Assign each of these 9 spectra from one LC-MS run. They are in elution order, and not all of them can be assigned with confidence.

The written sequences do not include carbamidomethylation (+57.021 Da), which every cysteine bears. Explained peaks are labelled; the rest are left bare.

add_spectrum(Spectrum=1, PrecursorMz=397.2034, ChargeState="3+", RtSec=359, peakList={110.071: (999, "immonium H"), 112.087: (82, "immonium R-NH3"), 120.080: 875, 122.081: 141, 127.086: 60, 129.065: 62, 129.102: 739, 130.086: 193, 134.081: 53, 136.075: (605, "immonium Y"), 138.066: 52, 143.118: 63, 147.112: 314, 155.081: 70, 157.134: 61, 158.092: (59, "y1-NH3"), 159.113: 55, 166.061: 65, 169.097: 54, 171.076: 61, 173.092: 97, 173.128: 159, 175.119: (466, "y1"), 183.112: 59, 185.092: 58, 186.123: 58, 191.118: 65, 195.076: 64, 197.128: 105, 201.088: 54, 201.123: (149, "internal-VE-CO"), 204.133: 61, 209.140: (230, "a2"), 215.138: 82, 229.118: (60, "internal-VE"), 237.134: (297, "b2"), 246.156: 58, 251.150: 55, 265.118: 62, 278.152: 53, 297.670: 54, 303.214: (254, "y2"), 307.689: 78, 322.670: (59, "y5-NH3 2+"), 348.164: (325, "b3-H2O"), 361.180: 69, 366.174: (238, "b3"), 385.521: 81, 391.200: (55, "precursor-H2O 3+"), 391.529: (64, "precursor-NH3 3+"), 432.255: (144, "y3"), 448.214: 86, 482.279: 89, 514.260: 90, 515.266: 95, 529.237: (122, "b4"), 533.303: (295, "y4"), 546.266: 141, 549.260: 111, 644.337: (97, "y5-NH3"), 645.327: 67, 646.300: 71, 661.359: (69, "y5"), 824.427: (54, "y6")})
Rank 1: HVEYQTEKR 99%

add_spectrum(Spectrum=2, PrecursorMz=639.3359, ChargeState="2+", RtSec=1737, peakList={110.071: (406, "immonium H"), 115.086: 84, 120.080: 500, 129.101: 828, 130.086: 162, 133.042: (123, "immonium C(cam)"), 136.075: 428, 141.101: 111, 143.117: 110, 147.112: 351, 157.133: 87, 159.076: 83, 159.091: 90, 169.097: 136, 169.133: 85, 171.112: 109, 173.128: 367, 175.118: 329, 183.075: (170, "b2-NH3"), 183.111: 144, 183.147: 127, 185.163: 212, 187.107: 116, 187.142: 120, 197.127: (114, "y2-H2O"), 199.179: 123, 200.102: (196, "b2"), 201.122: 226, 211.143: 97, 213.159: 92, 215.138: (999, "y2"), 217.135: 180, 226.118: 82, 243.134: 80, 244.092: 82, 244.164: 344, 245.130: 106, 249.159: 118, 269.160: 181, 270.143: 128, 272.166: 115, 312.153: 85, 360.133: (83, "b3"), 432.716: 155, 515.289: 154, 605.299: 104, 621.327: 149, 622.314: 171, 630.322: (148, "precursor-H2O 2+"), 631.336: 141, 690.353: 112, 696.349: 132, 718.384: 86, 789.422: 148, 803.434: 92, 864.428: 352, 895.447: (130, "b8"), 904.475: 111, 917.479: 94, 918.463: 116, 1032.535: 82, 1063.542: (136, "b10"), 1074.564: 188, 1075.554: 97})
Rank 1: AQCLLTHAPAPV 50%

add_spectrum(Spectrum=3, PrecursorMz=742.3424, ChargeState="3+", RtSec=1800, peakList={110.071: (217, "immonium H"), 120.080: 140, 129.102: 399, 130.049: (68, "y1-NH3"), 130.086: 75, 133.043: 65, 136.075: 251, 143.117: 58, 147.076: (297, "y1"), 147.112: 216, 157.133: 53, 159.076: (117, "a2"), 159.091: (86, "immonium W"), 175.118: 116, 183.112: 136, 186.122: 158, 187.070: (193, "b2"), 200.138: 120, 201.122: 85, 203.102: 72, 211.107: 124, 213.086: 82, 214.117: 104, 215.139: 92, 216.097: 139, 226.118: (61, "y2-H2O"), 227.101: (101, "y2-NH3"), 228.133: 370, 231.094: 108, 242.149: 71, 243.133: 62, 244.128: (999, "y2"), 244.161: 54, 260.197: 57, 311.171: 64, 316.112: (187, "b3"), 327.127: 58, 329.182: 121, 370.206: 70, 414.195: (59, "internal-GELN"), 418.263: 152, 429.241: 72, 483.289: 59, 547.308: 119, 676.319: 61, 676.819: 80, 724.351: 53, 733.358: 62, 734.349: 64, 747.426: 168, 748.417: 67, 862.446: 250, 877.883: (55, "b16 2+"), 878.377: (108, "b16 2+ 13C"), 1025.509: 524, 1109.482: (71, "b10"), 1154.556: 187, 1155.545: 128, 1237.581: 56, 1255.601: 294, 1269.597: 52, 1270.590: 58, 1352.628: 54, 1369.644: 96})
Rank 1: DAEVDDKAQHWVSSGELNPQ 90%

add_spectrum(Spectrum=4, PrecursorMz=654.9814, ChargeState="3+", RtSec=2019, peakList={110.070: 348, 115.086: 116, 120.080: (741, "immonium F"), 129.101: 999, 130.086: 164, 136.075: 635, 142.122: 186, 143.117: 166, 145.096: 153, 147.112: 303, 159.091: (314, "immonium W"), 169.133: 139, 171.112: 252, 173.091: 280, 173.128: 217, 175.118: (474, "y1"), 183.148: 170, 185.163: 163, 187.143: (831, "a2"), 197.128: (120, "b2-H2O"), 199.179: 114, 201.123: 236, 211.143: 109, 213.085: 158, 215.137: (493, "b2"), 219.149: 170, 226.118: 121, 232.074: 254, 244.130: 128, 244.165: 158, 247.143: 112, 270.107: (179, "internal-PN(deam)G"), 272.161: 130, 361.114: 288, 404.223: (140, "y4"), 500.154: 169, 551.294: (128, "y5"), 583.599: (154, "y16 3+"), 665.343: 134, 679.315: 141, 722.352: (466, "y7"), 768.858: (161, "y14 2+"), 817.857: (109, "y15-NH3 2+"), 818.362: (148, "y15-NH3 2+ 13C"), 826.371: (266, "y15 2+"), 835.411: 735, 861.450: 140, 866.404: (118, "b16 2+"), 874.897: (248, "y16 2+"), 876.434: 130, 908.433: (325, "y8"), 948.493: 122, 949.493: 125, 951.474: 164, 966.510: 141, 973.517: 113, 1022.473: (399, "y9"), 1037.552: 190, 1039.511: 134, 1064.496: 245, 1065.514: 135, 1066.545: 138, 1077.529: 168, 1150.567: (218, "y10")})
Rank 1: LTPN(deam)GDDVKNWGNFTAGR 99%

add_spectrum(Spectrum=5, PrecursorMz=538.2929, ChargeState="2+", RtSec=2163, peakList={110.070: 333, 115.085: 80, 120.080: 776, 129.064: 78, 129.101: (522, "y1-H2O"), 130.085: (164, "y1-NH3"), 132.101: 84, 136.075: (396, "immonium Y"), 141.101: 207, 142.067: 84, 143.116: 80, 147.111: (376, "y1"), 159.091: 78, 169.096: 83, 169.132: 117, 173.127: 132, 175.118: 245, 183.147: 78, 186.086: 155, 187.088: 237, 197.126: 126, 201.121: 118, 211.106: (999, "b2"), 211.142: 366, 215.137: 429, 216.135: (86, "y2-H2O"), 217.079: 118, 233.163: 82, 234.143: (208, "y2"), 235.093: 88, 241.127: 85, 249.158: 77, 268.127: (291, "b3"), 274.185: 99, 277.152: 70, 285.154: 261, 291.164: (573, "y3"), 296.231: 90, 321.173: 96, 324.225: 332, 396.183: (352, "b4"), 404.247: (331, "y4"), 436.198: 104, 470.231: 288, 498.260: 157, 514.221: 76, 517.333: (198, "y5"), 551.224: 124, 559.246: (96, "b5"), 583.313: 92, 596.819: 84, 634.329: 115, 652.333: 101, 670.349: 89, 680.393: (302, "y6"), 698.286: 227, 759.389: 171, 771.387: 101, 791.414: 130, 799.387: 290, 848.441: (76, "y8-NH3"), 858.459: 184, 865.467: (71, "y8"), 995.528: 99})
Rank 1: IN(-nh3)GQYLIGSK 70%

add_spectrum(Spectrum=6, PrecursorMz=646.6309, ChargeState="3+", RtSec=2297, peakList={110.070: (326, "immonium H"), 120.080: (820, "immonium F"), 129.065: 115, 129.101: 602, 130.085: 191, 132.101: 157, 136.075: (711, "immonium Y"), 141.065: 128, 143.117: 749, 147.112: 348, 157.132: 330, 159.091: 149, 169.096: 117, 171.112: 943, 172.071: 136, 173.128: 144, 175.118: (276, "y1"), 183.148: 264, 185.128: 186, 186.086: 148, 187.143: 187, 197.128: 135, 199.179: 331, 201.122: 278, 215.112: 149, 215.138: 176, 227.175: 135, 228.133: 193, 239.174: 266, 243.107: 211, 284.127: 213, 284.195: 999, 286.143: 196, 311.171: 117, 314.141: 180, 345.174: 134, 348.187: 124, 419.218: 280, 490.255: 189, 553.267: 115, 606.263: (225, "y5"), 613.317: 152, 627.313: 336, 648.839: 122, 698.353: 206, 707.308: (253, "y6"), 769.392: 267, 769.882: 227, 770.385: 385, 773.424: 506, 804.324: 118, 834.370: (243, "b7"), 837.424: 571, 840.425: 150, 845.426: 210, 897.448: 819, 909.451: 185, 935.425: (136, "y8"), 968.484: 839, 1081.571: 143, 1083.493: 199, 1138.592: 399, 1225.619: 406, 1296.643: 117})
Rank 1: LHDTYGFPADLTGDVCR selected as M+1 60%

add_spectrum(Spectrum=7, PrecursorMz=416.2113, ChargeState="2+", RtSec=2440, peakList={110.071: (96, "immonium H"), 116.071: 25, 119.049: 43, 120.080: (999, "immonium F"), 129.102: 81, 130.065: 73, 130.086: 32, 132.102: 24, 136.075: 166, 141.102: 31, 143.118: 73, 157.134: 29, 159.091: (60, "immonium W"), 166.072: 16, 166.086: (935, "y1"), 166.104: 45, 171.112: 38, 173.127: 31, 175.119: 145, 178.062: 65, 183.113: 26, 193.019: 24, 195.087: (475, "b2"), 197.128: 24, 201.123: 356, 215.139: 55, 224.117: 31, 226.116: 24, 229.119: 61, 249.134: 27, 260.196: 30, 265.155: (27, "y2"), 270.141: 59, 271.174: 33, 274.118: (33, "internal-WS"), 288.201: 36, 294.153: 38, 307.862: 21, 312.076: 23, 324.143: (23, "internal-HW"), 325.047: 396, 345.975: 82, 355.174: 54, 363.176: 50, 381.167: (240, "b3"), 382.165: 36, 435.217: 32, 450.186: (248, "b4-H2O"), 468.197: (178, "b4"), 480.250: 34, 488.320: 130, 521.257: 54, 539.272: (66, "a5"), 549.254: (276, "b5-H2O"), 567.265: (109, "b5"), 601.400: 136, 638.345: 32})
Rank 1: GHWSVVF 95%

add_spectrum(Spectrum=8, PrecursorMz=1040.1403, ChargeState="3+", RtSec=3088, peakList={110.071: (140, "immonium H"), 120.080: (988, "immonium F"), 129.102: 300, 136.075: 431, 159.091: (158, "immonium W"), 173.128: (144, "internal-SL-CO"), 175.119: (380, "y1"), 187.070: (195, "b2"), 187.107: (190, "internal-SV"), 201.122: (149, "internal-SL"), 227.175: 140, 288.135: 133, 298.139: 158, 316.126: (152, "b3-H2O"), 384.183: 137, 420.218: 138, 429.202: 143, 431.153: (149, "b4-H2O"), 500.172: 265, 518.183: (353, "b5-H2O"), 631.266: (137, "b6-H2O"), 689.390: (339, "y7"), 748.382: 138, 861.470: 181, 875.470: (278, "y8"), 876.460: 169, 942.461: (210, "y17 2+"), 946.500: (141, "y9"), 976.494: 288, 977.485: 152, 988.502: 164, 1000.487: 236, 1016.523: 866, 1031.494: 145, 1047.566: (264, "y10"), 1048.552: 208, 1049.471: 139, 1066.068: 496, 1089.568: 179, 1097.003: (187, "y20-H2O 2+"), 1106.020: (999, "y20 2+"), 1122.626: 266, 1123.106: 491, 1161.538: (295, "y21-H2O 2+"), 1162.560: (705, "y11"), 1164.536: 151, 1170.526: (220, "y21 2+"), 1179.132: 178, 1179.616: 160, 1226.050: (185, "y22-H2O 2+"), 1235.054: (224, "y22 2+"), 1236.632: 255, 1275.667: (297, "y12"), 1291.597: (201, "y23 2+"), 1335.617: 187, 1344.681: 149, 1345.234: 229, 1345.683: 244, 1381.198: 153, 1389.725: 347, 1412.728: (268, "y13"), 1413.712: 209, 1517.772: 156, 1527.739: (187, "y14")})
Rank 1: EGFDSLEEPDDNELDHLDTAWGASVLSR selected as M+1 99%

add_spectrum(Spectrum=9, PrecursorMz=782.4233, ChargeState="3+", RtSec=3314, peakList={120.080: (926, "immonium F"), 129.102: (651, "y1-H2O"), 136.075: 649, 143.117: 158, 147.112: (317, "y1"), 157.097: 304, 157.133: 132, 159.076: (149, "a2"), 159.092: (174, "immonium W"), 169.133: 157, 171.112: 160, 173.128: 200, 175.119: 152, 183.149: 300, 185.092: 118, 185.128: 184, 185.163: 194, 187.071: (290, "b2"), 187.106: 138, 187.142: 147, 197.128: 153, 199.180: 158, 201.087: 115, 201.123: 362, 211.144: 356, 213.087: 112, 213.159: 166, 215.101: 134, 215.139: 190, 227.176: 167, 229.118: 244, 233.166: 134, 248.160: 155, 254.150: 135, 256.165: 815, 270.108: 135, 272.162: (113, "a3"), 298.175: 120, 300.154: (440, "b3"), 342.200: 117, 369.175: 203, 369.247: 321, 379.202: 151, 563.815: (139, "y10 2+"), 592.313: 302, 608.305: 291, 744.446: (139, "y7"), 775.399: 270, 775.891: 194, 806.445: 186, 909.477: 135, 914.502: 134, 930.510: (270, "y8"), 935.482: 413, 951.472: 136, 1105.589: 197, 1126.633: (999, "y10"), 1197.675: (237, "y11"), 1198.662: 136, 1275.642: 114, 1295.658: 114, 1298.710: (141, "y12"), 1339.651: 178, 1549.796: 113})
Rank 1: ADLFSILADTTAPVWNAANVKK 90%

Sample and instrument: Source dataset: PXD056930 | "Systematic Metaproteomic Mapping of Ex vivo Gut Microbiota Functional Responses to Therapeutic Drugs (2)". The study tests how 312 therapeutic compounds affect the metaproteomes of six ex vivo cultured human gut microbiota, looking at functional redundancy and antimicrobial resistance proteins. This deposit holds two label-free runs from the drug-screen plates. Protease: trypsin. Spectra were acquired by HCD fragmentation; the instrument was Orbitrap Exploris 480.